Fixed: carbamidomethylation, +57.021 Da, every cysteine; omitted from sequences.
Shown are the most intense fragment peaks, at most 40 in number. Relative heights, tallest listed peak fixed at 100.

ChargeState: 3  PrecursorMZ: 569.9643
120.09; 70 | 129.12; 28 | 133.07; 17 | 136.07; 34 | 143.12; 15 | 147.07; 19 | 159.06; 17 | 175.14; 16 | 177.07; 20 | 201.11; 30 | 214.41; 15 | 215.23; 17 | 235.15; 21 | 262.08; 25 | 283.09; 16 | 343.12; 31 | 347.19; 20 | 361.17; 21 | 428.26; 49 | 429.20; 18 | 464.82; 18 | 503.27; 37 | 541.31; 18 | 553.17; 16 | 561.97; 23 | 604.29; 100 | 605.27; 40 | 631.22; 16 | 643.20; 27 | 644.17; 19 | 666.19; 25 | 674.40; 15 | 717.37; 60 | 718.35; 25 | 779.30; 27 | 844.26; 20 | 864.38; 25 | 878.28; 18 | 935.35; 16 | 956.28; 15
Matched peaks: 604.29 -> y6, 120.09 -> immonium F, 717.37 -> y7, 428.26 -> y4-H2O, 605.27 -> y6 13C, 503.27 -> y5, 343.12 -> b3-H2O, 201.11 -> b2, 129.12 -> y1-H2O, 643.20 -> b6, 864.38 -> y8, 718.35 -> y7 13C, 361.17 -> b3, 347.19 -> y3, 844.26 -> b8, 147.07 -> y1, 553.17 -> b10++, 674.40 -> y13++
Peptide call: LSCPGQSNFLTGVSIK
Confidence: almost certain, 99%
Molecular formula: C74H122N20O24S; Theoretical neutral mass: 1706.8662 Da; Precursor mass error: +2.9 ppm; Matched intensity: 60%; Cleavages seen: 9 of 15; Protein: Vitelline membrane outer layer protein 1 homolog (A0A913WQK0); Position in protein: 104-119; Protein's organism: Exaiptasia diaphana

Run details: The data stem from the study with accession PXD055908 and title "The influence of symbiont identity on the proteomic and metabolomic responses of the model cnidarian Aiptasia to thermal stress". The origin of the sample is Exaiptasia diaphana. Sample details: material: host tissue fraction (symbionts removed). Digest: trypsin. Precursors were fragmented using HCD; instrument: Orbitrap Fusion Lumos. Low-resolution MS/MS; allow 0.5 m/z on fragment masses.